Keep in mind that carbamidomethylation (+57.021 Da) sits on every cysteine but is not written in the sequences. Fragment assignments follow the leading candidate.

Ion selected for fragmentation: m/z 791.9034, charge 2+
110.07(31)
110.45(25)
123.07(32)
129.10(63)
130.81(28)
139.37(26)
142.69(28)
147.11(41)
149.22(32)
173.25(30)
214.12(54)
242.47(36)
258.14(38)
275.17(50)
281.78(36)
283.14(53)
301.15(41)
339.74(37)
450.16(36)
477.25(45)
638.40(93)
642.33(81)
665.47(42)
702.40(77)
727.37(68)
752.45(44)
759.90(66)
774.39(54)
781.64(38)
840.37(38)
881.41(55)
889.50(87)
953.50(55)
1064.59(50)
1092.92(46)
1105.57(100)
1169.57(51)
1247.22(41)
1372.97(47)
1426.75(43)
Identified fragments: 702.40 -> y6; 953.50 -> y8; 477.25 -> y8^2+; 1169.57 -> y10; 214.12 -> b2; 301.15 -> b3; 881.41 -> b8; 638.40 -> y6-64; 889.50 -> y8-64; 1105.57 -> y10-64; 283.14 -> b3-18; 759.90 -> precursor-64^2+; 110.07 -> imm. H
Best hit: VNSLSEHNPM[Oxidation]LGLR
Certainty: highly likely
Theoretical neutral mass: 1581.7933 Da
Precursor error: -0.7 ppm
Explained intensity: 42%
Measured neutral mass: 1581.792 Da
Residues the ladder does not order: V1-N2, S5-E6, H7-N8, P9-R14

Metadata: Source species: Prevotella intermedia ATCC 25611 = DSM 20706. The sample: strain: ATCC 25611; medium: brain-heart infusion and tryptic soy broth with hemin, vitamin K and cysteine; time: 24 h growth. Protease: trypsin. Instrument used: Orbitrap Fusion Lumos.